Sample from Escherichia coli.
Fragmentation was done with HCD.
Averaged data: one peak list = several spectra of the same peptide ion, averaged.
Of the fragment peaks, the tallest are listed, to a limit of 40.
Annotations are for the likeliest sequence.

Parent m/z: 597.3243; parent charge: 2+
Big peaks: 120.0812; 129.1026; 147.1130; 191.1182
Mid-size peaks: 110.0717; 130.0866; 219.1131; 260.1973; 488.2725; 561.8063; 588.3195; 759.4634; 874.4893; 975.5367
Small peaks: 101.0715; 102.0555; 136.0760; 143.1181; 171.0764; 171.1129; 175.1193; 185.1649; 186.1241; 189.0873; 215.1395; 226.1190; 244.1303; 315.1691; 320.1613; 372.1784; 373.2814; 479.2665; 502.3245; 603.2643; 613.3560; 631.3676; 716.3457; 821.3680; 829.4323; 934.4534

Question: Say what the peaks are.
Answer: y1 +K = 147.1130 | y2 +L = 260.1973 | y3 +L = 373.2814 | y4 +E = 502.3245 | y5 +E = 631.3676 | y6 +K = 759.4634 | y7 +D = 874.4893 | y8 +T = 975.5367 | y8++ = 488.2725 | y9++ +F = 561.8063 | b2 +AF = 219.1131 | b3 +T = 320.1613 | b7 = 821.3680 | b8 +L = 934.4534 | y1-H2O = 129.1026 | y1-NH3 = 130.0866 | y5-H2O = 613.3560 | y8-H2O++ = 479.2665 | a2 = 191.1182 | precursor-H2O++ = 588.3195 | int(DK) = 244.1303 | int(EEL) = 372.1784 | imm E = 102.0555 | imm F = 120.0812

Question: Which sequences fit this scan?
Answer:
* AFTDKEELLK, confident